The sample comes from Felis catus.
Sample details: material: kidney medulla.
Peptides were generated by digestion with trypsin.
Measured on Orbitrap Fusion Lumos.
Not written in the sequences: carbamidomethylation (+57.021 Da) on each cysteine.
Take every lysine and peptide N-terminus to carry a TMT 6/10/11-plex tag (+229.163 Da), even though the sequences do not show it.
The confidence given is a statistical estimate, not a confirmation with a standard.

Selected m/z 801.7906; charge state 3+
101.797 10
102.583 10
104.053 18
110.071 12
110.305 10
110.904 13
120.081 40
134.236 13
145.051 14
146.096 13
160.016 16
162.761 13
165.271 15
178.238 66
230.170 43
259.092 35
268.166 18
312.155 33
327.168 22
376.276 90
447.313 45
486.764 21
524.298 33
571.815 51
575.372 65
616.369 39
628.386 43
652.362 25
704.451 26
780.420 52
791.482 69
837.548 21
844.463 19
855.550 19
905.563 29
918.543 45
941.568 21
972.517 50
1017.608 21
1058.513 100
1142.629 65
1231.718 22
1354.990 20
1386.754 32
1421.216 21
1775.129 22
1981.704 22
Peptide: VGELSEQLGMLVETIQAK (confidence 99%)
Elemental formula: C100[13C]8H185N23[15N]2O33S
Calculated monoisotopic mass: 2402.3496 Da
Bonds covered: 9 of 17
Protein: TBC1 domain family member 2B (KCNQ2, A0ABI7ZAA3)
Position in protein: 710-727
Protein's organism: Felis catus
Interpreted peaks: 376.28 [y1] | 575.37 [y3] | 1142.63 [b9] | 972.52 [b7] | 447.31 [y2] | 918.54 [y6] | 628.39 [b4] | 230.17 [cleaved tag] | 1386.75 [b11] | 1017.61 [y7] | 844.46 [b6] | 104.05 [M immonium]